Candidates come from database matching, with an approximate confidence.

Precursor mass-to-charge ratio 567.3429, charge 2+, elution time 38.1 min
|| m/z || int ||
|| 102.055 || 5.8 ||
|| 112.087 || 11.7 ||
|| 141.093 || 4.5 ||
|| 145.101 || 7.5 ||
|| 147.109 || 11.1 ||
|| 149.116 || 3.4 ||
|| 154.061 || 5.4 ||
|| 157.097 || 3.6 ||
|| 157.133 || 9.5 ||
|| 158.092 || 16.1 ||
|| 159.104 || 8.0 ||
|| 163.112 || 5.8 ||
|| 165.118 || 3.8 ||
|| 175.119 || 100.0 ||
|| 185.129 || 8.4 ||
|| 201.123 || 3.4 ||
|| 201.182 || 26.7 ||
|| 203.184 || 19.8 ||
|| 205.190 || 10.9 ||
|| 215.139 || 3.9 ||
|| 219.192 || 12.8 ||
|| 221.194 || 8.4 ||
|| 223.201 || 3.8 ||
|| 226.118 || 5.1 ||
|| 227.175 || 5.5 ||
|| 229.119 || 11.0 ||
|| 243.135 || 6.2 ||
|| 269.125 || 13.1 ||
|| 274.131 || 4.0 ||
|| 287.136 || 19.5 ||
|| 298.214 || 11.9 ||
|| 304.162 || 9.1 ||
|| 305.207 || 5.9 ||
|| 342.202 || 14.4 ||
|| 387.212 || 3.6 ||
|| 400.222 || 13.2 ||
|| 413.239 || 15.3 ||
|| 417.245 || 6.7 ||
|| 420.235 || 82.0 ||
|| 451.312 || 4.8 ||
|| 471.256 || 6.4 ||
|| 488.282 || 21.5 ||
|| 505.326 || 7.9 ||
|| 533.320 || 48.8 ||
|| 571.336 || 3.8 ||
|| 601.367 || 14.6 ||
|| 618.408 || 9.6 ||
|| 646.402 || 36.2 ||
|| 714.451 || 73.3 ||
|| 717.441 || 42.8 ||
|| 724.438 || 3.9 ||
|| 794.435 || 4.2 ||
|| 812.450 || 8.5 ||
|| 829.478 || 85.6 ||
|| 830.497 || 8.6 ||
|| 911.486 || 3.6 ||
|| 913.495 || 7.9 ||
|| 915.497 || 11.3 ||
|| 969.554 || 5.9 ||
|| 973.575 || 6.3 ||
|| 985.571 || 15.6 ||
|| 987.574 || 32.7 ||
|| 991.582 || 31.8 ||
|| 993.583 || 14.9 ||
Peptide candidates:
1. [+304.2054]-DLIAIER (80%)
2. [+304.2054]-DILALER (15%)
These differ only by I and L, which have the same mass.
Measured neutral mass: 1132.671 Da
Peaks accounted for (best match):
102.055 → immonium E
112.087 → immonium R-NH3
157.133 → internal-IA-CO
158.092 → y1-NH3
175.119 → y1
185.129 → internal-IA
215.139 → internal-IE-CO
227.175 → internal-LI
243.135 → internal-IE
287.136 → y2-NH3
298.214 → internal-LIA
304.162 → y2
400.222 → y3-NH3
417.245 → y3
420.235 → b1
471.256 → y4-NH3
488.282 → y4
505.326 → a2
533.320 → b2
601.367 → y5
618.408 → a3
646.402 → b3
714.451 → y6
717.441 → b4

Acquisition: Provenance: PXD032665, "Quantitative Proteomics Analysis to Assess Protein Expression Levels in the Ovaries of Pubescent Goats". The biological material was derived from Capra hircus. Experimental condition: strain: Anhui white goat; material: ovary; itraq mix: prepubertal and pubertal ovaries. Proteolysis: trypsin. MS instrument: Q Exactive HF.